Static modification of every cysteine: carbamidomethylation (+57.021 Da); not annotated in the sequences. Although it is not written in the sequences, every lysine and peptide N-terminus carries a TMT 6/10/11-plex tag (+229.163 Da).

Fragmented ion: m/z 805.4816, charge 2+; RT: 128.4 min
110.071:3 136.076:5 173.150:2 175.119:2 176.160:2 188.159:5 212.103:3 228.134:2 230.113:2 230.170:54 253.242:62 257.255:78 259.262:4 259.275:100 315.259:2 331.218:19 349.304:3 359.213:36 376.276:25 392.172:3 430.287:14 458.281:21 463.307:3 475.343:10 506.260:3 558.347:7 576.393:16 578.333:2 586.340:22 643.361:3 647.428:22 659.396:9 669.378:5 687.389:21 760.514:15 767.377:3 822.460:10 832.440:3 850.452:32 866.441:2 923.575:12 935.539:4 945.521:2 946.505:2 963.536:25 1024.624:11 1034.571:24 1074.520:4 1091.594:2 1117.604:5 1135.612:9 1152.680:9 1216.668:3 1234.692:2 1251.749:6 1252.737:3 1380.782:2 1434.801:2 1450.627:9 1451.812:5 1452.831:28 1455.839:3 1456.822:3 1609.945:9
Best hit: EVQTYLATVK
Confidence: firm
Other candidates: -
Modifications: only the fixed ones
Elemental formula: C68[13C]8H126N14[15N]2O21
Calculated mass: 1608.9493 Da
Error: -0.4 ppm
Cleavages seen: 9 of 9
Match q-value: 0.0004
Order taken from the database: none
Marked peaks:
y1	376.276
y2	475.343
y3	576.393
y4	647.428
y5	760.514
y6	923.575
y7	1024.624
y8	1152.680
y9	1251.749
b1	359.213
b2	458.281
b3	586.340
b4	687.389
b5	850.452
b6	963.536
b7	1034.571
b8	1135.612
b9	1234.692
b4-H2O	669.378
b5-H2O	832.440
b6-H2O	945.521
b6-NH3	946.505
b8-H2O	1117.604
b9-H2O	1216.668
a1	331.218
a2	430.287
a3	558.347
a4	659.396
a5	822.460
a6	935.539
int. QT-H2O	212.103
int. VQ	228.134
int. QT	230.113
int. QTYL	506.260
immonium Y	136.076
whole tag	230.170

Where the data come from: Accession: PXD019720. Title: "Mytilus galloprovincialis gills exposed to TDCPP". In terms of species, the sample is from Mytilus galloprovincialis. Recorded for this sample: run type: fraction series; material: gills; mixed conditions: control, solvent control (acetone) and TDCPP 10 µg/L at 7 and 28 days; extract: high pH reversed-phase peptide fraction; fraction: fraction 5. Proteins were digested with trypsin. MS instrument: LTQ Orbitrap Elite.